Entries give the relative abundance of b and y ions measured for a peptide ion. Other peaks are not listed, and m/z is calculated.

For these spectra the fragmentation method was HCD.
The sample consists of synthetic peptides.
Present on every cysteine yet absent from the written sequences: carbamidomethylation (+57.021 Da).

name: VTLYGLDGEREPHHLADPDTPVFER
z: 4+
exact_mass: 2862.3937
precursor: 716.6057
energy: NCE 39
mz_values: [175.119, 201.123, 226.119, 314.207, 324.179, 451.230, 550.298, 630.317, 647.351, 698.846, 748.399, 802.894, 819.425, 863.426, 952.469, 960.479, 1051.506, 1075.505, 1146.543, 1259.627, 1396.686, 1467.723]
intensity_values: [43, 34, 8, 2, 12, 23, 21, 7, 46, 5, 60, 2, 2, 7, 3, 100, 4, 8, 16, 10, 2, 2]
annotation: ["y1", "b2", "y3++", "b3", "y5++", "y3", "y4", "y11++", "y5", "y12++", "y6", "b14++", "b8", "y7", "b17++", "y8", "y18++", "y9", "y10", "y11", "y12", "b13"]

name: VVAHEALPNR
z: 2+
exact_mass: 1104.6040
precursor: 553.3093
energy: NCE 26
mz_values: [175.119, 199.144, 270.181, 386.215, 407.240, 418.722, 454.241, 499.299, 503.775, 536.283, 570.336, 607.320, 699.378, 720.404, 836.437, 907.474]
intensity_values: [9, 13, 4, 30, 17, 72, 100, 12, 23, 15, 32, 12, 54, 21, 18, 35]
annotation: ["y1", "b2", "b3", "y3", "b4", "y7++", "y8++", "y4", "y9++", "b5", "y5", "b6", "y6", "b7", "y7", "y8"]

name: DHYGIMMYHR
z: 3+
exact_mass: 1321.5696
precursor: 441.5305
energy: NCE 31
mz_values: [156.593, 175.119, 238.124, 253.093, 303.644, 312.178, 369.165, 416.156, 425.707, 454.217, 473.178, 475.241, 535.749, 586.262, 606.282, 717.302, 737.322, 848.343, 850.406, 907.428]
intensity_values: [6, 42, 10, 67, 7, 42, 8, 22, 1, 2, 66, 100, 2, 56, 90, 21, 35, 3, 3, 6]
annotation: ["y2++", "y1", "y3++", "b2", "y4++", "y2", "y5++", "b3", "y6++", "y7++", "b4", "y3", "y8++", "b5", "y4", "b6", "y5", "b7", "y6", "y7"]

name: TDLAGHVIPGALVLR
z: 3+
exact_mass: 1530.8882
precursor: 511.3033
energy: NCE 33
mz_values: [175.119, 217.082, 288.203, 298.145, 330.166, 347.680, 363.237, 387.271, 500.355, 516.777, 566.353, 571.393, 595.283, 601.872, 628.414, 658.414, 694.352, 715.928, 725.467, 807.436, 838.551, 937.619, 961.510, 1032.547]
intensity_values: [34, 26, 11, 5, 4, 11, 54, 15, 15, 5, 5, 9, 20, 7, 37, 15, 36, 15, 100, 16, 16, 9, 4, 4]
annotation: ["y1", "b2", "y2", "b6++", "b3", "b7++", "y7++", "y3", "y4", "b11++", "y11++", "y5", "b6", "y12++", "y6", "y13++", "b7", "y14++", "y7", "b8", "y8", "y9", "b10", "b11"]

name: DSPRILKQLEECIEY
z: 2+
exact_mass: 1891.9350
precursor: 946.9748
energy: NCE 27
mz_values: [182.081, 311.124, 424.208, 456.220, 569.304, 584.238, 590.838, 655.359, 682.388, 735.375, 791.917, 810.483, 845.945, 856.438, 889.461, 955.408, 1051.626, 1083.466, 1180.668, 1309.711]
intensity_values: [4, 4, 4, 6, 7, 6, 3, 8, 43, 35, 58, 22, 12, 100, 61, 3, 13, 3, 15, 13]
annotation: ["y1", "y2", "y3", "b4", "b5", "y4", "b10++", "b11++", "b6", "b12++", "b13++", "b7", "y13++", "b14++", "y14++", "y7", "b9", "y8", "b10", "b11"]

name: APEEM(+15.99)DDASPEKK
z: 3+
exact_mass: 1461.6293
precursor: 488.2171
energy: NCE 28
mz_values: [147.113, 169.097, 251.155, 275.208, 294.671, 330.190, 387.703, 427.182, 445.217, 501.303, 518.734, 583.256, 588.335, 647.777, 659.372, 689.245, 696.303, 804.272, 875.309, 889.426, 962.341]
intensity_values: [10, 18, 35, 29, 25, 25, 10, 5, 15, 100, 13, 22, 37, 41, 20, 9, 64, 39, 18, 5, 6]
annotation: ["y1", "b2", "y4++", "y2", "y5++", "y6++", "y7++", "b4", "y8++", "y4", "y9++", "y10++", "y5", "y11++", "y6", "b6", "y12++", "b7", "b8", "y8", "b9"]

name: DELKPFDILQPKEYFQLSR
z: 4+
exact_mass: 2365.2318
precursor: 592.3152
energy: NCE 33
mz_values: [175.119, 188.121, 245.077, 252.150, 262.151, 325.685, 358.161, 375.235, 389.877, 423.206, 479.748, 486.256, 503.294, 535.785, 536.290, 583.309, 584.311, 627.668, 648.341, 648.845, 650.362, 670.367, 704.883, 730.377, 731.381, 761.425, 777.414, 813.425, 818.938, 845.404, 858.946, 892.473, 932.480, 940.999, 942.468, 958.488, 1070.563, 1071.572, 1167.616, 1199.631, 1295.674, 1296.683, 1408.758]
intensity_values: [12, 2, 37, 1, 26, 2, 11, 66, 2, 7, 2, 16, 52, 18, 11, 3, 100, 9, 4, 4, 21, 4, 16, 6, 1, 6, 11, 24, 8, 62, 6, 4, 6, 33, 47, 40, 13, 16, 29, 11, 3, 3, 2]
annotation: ["y1", "y3++", "b2", "y4++", "y2", "y5++", "b3", "y3", "y9+++", "b7++", "b8++", "b4", "y4", "y8++", "b9++", "b5", "y9++", "y15+++", "y10++", "b11++", "y5", "y16+++", "y11++", "b6", "b18+++", "y12++", "b13++", "y6", "y13++", "b7", "b14++", "y14++", "b15++", "y15++", "y7", "b8", "y8", "b9", "y9", "b10", "y10", "b11", "y11"]